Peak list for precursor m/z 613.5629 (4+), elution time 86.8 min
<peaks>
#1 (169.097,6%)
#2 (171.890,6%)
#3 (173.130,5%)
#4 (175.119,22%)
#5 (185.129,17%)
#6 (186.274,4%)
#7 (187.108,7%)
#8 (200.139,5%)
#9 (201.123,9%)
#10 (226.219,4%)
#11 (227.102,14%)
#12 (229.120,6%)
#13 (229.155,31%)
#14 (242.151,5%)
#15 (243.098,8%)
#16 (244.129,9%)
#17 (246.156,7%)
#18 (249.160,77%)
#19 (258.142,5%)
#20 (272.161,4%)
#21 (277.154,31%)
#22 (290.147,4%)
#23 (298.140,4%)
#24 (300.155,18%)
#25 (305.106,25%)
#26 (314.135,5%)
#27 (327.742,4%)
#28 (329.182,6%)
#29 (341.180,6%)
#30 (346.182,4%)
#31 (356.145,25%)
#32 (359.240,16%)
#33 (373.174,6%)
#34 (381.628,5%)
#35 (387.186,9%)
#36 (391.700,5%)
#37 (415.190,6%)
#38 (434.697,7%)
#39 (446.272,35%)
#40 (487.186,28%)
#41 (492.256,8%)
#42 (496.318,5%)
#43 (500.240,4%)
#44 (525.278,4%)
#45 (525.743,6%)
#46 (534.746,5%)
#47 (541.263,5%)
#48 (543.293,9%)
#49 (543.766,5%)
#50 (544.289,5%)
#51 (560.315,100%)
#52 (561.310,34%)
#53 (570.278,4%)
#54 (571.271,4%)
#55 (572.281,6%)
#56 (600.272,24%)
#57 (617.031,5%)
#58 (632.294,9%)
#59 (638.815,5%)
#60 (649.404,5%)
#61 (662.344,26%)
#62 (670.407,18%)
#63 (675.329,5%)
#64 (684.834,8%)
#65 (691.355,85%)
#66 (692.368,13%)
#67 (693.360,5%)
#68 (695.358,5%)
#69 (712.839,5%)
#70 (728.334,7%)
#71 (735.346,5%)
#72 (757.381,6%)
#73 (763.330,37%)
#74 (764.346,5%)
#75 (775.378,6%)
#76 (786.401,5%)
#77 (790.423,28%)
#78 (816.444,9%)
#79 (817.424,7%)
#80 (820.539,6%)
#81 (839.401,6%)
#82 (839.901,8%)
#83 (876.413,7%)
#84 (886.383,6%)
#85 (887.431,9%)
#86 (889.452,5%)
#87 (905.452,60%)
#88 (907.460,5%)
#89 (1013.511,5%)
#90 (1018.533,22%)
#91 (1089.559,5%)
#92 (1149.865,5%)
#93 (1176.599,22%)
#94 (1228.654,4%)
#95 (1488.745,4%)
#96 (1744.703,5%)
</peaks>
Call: IYPEEMIQTGISAIDVMNSIAR
How sure: almost certain
Molecular formula: C106H175N27O35S2 | Theoretical neutral mass: 2450.2185 Da | Mass error: +1.6 ppm | Share of listed intensity explained: 60% | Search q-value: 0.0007 | Protein: Vacuolar proton pump subunit B (PSYICH_LOCUS592, A0A9P0CH32) | Protein positions: 149-170 | Species: Psylliodes chrysocephalus
Annotation: 560.32 = y5 | 691.36 = y6 | 249.16 = a2 | 905.45 = y8 | 763.33 = b6 | 446.27 = y4 | 277.15 = b2 | 487.19 = internal PEEM | 790.42 = y7 | 356.15 = internal PEE | 600.27 = internal PEEMI | 175.12 = y1 | 1018.53 = y9 | 1176.60 = y11 | 300.16 = internal AID | 185.13 = internal AI | 359.24 = y3 | 227.10 = internal PE | 632.29 = b5 | 387.19 = internal SAID | 543.29 = y5-NH3 | 201.12 = internal IS | 246.16 = y2 | 876.41 = b7 | 329.18 = internal GISA | 173.13 = internal IS-CO | 242.15 = internal IQ | 346.18 = y6^2 | 272.16 = internal TGI

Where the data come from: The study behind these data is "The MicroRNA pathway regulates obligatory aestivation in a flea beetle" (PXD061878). The analysed material came from Psylliodes chrysocephalus. Conditions of this sample: material: whole body, adult females (pool of 4). The proteins had been digested by trypsin. MS/MS on Q Exactive, fragmentation by HCD.